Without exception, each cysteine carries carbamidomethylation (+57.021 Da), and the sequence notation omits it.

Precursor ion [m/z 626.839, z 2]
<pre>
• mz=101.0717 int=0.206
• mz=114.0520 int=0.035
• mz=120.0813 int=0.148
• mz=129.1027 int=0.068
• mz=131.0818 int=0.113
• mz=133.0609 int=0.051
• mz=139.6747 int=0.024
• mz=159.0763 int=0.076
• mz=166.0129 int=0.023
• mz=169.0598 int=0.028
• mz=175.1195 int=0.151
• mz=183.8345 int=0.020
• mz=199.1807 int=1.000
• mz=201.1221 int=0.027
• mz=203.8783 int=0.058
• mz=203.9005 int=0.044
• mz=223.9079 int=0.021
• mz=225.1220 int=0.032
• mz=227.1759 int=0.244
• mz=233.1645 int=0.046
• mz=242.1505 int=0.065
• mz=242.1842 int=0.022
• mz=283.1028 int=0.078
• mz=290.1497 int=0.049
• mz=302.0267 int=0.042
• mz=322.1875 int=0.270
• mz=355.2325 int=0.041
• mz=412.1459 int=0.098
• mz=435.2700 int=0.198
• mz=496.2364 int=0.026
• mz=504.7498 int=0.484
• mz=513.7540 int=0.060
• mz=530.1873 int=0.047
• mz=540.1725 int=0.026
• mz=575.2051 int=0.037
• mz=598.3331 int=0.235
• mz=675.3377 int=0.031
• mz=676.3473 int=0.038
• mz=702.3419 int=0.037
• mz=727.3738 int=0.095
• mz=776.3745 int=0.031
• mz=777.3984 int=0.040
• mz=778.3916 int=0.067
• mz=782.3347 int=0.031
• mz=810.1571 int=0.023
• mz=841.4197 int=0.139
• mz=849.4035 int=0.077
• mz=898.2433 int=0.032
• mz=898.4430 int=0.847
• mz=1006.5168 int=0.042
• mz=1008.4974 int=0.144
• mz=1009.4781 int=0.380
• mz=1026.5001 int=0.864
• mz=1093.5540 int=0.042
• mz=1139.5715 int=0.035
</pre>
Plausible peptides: {"LIQGNEYIFR": 0.99}
PTMs: none | Cleavages seen: 9 of 9 | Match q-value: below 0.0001 | Precursor neutral mass: 1251.663 Da | Order not shown by the fragments: none
Fragment annotation: 101.0717 immonium Q, 120.0813 immonium F, 175.1195 y1, 199.1807 a2, 227.1759 b2, 242.1505 internal IQ, 322.1875 y2, 355.2325 b3, 435.2700 y3, 504.7498 y8-H2O++, 513.7540 y8++, 598.3331 y4, 727.3738 y5, 841.4197 y6, 898.4430 y7, 1008.4974 y8-H2O, 1009.4781 y8-NH3, 1026.5001 y8, 1139.5715 y9

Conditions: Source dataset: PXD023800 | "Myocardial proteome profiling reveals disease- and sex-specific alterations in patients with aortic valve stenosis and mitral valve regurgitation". Source organism: Homo sapiens. Sample details: run type: pooled QC; method: Q Exactive HF-X, label-free data-dependent acquisition, unfractionated. Protein digestion was performed with trypsin. Peptides were fragmented with HCD.